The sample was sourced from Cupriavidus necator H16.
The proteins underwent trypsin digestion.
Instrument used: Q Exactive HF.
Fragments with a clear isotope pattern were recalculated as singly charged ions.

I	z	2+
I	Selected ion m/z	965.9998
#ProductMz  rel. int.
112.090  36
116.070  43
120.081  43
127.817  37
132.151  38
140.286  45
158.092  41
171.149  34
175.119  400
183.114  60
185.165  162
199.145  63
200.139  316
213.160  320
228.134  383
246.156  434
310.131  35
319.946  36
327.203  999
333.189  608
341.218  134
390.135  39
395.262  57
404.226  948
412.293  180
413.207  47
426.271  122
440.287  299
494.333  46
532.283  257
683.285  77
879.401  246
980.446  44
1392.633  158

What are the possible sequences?
1) VLNIVPSLDTPVC(+47.98)QASAR - 0.90

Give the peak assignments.
y1-NH3 = 158.092, y1 = 175.119, a2 = 185.165, int. LN-CO = 200.139, b2 = 213.160, int. LN = 228.134, y2 = 246.156, b3 = 327.203, y3 = 333.189, int. LNI = 341.218, y4 = 404.226, a4 = 412.293, b4 = 440.287, y5 = 532.283, y6 = 683.285, y8 = 879.401, y9 = 980.446, y13 = 1392.633

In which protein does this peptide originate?
Thiol peroxidase (tpx, Q0K6X1), residues 48 to 65.

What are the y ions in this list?
y1, y2, y3, y4, y5, y6, y8, y9 and y13.

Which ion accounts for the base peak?
Ion: b3. m/z: 327.203. Corresponds to the first 3 residues (VLN), charge 1+.

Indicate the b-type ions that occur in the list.
b2, b3 and b4.